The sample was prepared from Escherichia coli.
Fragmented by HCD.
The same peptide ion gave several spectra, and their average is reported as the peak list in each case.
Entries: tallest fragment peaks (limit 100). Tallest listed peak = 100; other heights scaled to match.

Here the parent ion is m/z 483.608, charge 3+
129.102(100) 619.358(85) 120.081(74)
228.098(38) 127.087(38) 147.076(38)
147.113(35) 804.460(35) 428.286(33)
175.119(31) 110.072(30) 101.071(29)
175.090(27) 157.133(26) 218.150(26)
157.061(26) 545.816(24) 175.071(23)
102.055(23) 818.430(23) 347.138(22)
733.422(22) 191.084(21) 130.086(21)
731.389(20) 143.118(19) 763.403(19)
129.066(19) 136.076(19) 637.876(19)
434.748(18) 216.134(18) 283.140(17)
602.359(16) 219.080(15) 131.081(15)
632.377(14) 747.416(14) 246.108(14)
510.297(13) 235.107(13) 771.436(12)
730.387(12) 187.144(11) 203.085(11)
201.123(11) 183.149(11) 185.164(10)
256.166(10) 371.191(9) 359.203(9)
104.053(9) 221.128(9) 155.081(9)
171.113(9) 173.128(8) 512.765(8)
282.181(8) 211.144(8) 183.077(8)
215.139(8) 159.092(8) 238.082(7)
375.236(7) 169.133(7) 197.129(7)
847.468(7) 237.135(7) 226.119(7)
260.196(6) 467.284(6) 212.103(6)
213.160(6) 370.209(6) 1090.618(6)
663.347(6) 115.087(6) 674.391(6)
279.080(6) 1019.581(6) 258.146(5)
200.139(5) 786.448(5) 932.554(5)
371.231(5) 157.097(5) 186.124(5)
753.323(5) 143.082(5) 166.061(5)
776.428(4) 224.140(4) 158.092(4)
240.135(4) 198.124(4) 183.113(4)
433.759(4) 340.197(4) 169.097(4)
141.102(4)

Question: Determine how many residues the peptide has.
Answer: It has 15 residues.

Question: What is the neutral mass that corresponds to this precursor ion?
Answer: With 1.00728 as the proton mass, (m/z − 1.00728) × 3 = 1447.802 Da.

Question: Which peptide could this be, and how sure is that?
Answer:
  SSALASKATGFPIAK (confidence 0.99)

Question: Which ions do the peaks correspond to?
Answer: y1+ = 147.113, y2+ = 218.150, y4+ = 428.286, y6+ = 632.377, y7+ = 733.422, y8+ = 804.460, y9+ = 932.554, y10+ = 1019.581, y10++ = 510.297, y11+ = 1090.618, y11++ = 545.816, y12++ = 602.359, y13++ = 637.876, b2+ = 175.071, b3+ = 246.108, y1-H2O+ = 129.102, y1-NH3+ = 130.086, y2-H2O+ = 200.139, y2-NH3+ = 201.123, y8-H2O+ = 786.448, b2-H2O+ = 157.061, b3-H2O+ = 228.098, a2+ = 147.076, ALA internal = 256.166, PIA internal = 282.181, F immonium = 120.081

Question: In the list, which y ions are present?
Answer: y1, y2, y4, y6, y7, y8, y9, y10, y11, y12 and y13.